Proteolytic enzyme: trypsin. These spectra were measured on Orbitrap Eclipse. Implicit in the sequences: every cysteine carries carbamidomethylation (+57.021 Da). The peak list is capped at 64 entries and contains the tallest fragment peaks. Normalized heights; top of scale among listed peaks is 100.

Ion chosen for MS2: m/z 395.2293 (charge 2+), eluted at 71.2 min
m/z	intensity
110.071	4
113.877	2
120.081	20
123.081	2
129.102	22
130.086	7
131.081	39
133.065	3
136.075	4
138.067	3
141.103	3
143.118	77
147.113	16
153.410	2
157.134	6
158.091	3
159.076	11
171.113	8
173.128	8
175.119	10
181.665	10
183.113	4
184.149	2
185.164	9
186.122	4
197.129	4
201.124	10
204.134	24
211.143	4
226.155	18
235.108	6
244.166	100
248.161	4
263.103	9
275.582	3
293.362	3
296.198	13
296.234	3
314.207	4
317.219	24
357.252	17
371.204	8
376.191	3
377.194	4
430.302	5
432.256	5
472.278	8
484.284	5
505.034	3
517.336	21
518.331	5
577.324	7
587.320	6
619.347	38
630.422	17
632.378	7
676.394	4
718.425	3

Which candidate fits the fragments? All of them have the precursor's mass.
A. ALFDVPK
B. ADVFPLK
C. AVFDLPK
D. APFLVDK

C (AVFDLPK).

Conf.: very strong, 99%
Annotated peaks:
- y_1, 147.113
- y_2, 244.166
- y_3, 357.252
- y_4, 472.278
- y_5, 619.347
- y_6, 718.425
- b_2, 171.113
- y_1-H2O, 129.102
- y_1-NH3, 130.086
- y_2-H2O, 226.155
- a_2, 143.118
- int LP, 211.143
- int FD-CO, 235.108
- int FD, 263.103
- int FDL, 376.191
- imm. F, 120.081